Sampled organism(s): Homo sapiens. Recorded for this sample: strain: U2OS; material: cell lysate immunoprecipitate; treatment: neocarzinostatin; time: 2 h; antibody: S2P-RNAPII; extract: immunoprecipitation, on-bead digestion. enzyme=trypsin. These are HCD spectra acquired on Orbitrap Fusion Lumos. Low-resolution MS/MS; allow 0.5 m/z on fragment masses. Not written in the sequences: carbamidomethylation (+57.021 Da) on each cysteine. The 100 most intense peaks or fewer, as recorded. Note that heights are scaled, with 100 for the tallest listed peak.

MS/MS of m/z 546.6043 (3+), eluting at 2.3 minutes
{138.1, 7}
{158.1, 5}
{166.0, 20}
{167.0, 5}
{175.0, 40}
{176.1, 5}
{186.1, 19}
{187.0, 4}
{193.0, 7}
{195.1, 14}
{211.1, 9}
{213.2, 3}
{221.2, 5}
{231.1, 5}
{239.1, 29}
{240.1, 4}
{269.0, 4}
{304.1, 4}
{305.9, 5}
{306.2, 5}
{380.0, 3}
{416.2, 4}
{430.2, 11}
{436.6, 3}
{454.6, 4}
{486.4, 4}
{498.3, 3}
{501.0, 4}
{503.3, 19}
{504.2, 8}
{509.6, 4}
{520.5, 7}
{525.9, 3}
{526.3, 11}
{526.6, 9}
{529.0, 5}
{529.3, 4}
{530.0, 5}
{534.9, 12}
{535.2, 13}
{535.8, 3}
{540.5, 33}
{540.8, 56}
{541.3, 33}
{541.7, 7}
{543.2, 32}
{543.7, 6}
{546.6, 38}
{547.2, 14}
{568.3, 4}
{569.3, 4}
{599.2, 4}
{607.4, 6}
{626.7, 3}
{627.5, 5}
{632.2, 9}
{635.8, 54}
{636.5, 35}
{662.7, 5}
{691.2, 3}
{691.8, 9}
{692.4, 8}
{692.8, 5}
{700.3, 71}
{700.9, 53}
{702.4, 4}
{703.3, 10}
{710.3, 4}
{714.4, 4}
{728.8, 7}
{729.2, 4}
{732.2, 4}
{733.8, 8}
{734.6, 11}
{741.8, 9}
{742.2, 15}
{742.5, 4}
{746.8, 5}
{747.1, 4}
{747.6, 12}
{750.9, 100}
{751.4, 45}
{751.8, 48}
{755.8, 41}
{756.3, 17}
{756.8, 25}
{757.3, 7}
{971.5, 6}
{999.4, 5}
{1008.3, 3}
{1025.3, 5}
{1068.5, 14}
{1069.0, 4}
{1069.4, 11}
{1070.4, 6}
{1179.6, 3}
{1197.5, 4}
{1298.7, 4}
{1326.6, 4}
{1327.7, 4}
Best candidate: HTEGKPERAEAQER (prob. 0.99)
Mods: none; Matched intensity: 40%; Backbone bonds with an ion: 11 of 13; Order not fixed by the main ion series: P6-E7, A11-Q12
Assignments:
175.0 y1+
304.1 y2+
503.3 y4+
632.2 y5+
703.3 y6+
430.2 y7++
543.2 y9++
607.4 y10++
635.8 y11++
700.3 y12++
750.9 y13++
239.1 b2+
568.3 b10++
158.1 y1-NH3+
1068.5 y9-NH3+
741.8 y13-H2O++
221.2 b2-H2O+
535.2 b5-H2O+
211.1 a2+
691.8 y12-NH3++ or y12-H2O++
540.8 prec-H2O+++
504.2 y4+ isotope